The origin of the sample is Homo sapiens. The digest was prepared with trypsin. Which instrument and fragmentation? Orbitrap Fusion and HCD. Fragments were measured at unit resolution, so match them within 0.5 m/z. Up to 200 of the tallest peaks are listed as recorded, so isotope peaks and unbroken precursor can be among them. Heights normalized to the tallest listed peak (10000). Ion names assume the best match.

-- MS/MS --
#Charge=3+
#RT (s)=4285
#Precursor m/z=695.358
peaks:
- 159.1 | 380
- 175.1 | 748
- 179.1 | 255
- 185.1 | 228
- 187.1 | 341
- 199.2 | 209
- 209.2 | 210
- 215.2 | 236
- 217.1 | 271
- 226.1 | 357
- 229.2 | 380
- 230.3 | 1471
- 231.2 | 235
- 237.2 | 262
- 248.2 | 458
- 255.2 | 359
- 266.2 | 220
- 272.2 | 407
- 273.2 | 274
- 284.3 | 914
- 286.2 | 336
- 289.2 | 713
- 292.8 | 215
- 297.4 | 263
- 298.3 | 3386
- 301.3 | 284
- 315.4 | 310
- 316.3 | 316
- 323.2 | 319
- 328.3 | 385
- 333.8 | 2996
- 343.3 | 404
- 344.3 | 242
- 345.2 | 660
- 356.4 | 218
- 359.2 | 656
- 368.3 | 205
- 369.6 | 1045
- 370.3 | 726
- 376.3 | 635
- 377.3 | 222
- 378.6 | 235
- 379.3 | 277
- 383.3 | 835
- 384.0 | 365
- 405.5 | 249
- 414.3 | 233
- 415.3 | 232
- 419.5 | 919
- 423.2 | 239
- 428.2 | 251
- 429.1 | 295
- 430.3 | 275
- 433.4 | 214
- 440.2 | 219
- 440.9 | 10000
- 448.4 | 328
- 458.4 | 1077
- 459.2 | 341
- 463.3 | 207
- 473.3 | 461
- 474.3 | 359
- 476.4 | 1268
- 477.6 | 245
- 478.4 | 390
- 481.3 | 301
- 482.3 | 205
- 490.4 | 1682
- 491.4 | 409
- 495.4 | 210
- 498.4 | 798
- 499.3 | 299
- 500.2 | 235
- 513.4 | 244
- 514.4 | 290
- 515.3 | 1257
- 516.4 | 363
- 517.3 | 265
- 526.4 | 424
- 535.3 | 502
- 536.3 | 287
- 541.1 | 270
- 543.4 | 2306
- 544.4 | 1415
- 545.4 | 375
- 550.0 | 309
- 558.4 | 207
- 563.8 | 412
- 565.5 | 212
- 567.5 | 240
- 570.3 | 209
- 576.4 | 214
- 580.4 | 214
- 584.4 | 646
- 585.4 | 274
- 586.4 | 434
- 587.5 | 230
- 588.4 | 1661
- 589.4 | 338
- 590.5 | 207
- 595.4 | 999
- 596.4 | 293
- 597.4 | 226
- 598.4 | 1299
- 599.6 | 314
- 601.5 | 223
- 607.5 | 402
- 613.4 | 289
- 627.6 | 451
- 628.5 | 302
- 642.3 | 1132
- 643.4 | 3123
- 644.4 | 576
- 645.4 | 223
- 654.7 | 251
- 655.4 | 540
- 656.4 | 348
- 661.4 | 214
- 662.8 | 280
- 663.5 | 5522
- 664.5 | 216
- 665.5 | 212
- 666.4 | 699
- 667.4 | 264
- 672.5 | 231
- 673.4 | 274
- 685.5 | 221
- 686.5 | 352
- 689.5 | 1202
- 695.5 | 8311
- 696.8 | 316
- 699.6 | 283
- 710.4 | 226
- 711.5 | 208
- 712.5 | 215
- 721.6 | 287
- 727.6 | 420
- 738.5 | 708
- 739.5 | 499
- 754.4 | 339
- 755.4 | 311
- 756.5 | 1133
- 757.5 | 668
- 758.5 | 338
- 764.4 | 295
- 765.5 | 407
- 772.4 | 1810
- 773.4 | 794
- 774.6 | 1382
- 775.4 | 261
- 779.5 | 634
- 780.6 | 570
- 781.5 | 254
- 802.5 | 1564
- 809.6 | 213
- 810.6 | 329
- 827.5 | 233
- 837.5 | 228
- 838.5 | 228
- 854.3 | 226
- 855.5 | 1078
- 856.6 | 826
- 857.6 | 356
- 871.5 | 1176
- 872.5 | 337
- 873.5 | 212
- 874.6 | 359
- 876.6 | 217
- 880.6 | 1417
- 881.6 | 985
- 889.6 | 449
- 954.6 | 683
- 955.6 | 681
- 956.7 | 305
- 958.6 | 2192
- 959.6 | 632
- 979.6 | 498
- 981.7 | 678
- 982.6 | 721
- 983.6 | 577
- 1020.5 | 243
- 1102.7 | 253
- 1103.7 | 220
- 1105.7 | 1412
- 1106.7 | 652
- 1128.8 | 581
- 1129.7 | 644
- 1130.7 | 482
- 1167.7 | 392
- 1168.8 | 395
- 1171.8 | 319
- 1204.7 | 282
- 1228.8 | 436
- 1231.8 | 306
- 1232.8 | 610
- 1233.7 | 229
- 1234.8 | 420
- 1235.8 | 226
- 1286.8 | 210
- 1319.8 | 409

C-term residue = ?
It is arginine (R).

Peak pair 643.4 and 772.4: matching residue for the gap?
Taking the difference yields 129.0, in agreement with glutamate (E), residue mass 129.0.

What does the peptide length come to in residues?
The peptide has 17 residues.

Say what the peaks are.
515.3 y4, 586.4 y5, 643.4 y6, 772.4 y7, 871.5 y8, 958.6 y9, 1105.7 y10, 1204.7 y11, 1319.8 y12, 543.4 y15³⁺, 458.4 b2, 595.4 b3, 298.3 b3²⁺, 666.4 b4, 333.8 b4²⁺, 765.5 b5, 383.3 b5²⁺, 880.6 b6, 440.9 b6²⁺, 979.6 b7, 490.4 b7²⁺, 598.4 b9-H2O²⁺, 689.5 prec-H2O³⁺, 459.2 b2 M+1, 516.4 y4 M+1, 596.4 b3 M+1, 644.4 y6 M+1, 667.4 b4 M+1, 773.4 y7 M+1, 872.5 y8 M+1, 881.6 b6 M+1, 959.6 y9 M+1, 1106.7 y10 M+1

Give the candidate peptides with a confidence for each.
(tmt)-DLHAVDVFSVEGAPENR 99%

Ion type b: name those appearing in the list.
b2, b3, b4, b5, b6 and b7.

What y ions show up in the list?
y4, y5, y6, y7, y8, y9, y10, y11, y12 and y15.

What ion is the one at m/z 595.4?
The peak at m/z 595.4 is assigned to b3, which represents the first 3 residues (DLH), charge 1+.